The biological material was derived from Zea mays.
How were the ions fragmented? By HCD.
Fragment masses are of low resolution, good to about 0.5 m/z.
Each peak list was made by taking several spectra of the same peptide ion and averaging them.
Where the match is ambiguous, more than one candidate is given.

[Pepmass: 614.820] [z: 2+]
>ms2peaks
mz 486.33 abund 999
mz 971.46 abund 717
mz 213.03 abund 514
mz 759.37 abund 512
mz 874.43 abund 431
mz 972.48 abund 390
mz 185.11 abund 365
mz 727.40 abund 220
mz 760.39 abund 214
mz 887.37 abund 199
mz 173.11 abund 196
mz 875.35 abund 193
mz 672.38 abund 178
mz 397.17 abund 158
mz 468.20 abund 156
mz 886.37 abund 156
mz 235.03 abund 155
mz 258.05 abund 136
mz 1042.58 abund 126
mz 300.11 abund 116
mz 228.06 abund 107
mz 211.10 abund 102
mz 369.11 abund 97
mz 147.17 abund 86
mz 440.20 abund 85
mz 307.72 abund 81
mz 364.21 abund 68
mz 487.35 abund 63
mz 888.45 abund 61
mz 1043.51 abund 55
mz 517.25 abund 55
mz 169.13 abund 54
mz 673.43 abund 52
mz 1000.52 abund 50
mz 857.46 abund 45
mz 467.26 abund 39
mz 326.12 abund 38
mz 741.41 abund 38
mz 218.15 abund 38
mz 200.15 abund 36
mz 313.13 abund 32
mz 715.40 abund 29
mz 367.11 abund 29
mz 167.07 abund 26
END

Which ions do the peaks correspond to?
486.33 → y4
672.38 → y6
759.37 → y7
874.43 → y8
971.46 → y9
1042.58 → y10
258.05 → b2
468.20 → y4-H2O
741.41 → y7-H2O
857.46 → y8-NH3
487.35 → y4 iso1
673.43 → y6 iso1
760.39 → y7 iso1
875.35 → y8 iso1
972.48 → y9 iso1
1043.51 → y10 iso1

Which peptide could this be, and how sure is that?
WAPDSGEVLVR (0.99)

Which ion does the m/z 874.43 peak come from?
m/z 874.43: y8, the last 8 residues (DSGEVLVR), charge 1+.

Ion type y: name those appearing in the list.
y4, y6, y7, y8, y9 and y10.

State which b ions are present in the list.
b2.